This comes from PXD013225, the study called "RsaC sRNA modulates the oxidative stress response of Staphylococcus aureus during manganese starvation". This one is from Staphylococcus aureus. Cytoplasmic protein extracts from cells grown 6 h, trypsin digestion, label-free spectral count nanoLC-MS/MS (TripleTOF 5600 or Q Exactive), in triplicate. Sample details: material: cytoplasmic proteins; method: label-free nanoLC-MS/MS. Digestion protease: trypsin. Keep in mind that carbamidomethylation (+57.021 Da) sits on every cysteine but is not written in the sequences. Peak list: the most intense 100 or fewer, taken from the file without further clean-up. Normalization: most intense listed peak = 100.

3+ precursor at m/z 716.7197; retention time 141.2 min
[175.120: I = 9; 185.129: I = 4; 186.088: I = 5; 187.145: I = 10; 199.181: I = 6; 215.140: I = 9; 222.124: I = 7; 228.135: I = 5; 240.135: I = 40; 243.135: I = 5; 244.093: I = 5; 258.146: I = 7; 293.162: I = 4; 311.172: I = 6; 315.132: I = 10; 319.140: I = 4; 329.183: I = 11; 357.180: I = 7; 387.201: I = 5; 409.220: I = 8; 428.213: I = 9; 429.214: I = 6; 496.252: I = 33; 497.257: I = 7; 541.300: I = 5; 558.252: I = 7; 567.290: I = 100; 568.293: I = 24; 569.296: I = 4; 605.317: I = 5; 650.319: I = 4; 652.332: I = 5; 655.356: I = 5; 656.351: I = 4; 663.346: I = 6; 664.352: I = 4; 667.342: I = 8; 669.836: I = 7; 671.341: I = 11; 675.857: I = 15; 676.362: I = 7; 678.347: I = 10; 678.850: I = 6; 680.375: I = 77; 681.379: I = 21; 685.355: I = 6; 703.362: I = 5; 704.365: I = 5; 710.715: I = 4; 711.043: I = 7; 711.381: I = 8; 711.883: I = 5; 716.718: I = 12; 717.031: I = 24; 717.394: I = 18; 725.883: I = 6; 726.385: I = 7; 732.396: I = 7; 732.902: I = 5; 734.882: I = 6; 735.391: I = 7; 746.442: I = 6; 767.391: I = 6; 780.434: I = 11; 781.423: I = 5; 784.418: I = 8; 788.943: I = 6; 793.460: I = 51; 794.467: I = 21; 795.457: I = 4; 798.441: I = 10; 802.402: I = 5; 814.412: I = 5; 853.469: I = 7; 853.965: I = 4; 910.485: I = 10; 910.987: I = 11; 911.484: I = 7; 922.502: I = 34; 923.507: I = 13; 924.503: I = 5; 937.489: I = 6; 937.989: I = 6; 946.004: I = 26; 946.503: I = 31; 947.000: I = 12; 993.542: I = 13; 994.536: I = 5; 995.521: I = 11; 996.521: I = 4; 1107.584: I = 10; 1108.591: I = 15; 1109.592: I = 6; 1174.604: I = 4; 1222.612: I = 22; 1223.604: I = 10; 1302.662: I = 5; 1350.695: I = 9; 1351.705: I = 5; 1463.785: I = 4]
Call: EKANELLKDNAELIASFSR
Conf.: 0.90
Could also be: none found
Modified residues: none
Error: +7.0 ppm
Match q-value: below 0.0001
Precursor neutral mass: 2147.137 Da
Residues the ladder does not order: E1-K2, F17-S18
Fragment assignments:
  175.120 y1+
  409.220 y3+
  496.252 y4+
  567.290 y5+
  680.375 y6+
  793.460 y7+
  922.502 y8+
  993.542 y9+
  1107.584 y10+
  1222.612 y11+
  1350.695 y12+
  675.857 y12++
  1463.785 y13+
  732.396 y13++
  788.943 y14++
  853.469 y15++
  910.485 y16++
  946.004 y17++
  258.146 b2+
  329.183 b3+
  685.355 b6+
  798.441 b7+
  678.347 b12++
  734.882 b13++
  663.346 y6-NH3+
  937.489 y17-NH3++
  240.135 b2-H2O+
  311.172 b3-H2O+
  667.342 b6-H2O+
  780.434 b7-H2O+
  605.317 b11-NH3++
  669.836 b12-NH3++
  725.883 b13-H2O++
  710.715 parent-H2O+++
  711.043 parent-NH3+++
  716.718 parent+++
  185.129 internal IA
  186.088 internal AN
  215.140 internal EL-CO
  243.135 internal EL
  244.093 internal NE
  315.132 internal ANE
  357.180 internal NEL
  428.213 internal ANEL
  429.214 internal KDNA
  497.257 y4+ iso1
  568.293 y5+ iso1
  569.296 y5+ iso2
  664.352 y6-NH3+ iso1
  676.362 y12++ iso1
  678.850 b12++ iso1
  681.379 y6+ iso1
  711.381 parent-NH3+++ iso1
  726.385 b13-H2O++ iso1
  732.902 y13++ iso1
  794.467 y7+ iso1
  853.965 y15++ iso1
  910.987 y16++ iso1
  911.484 y16++ iso2
  923.507 y8+ iso1
  924.503 y8+ iso2
  937.989 y17-NH3++ iso1
  946.503 y17++ iso1
  947.000 y17++ iso2
  1351.705 y12+ iso1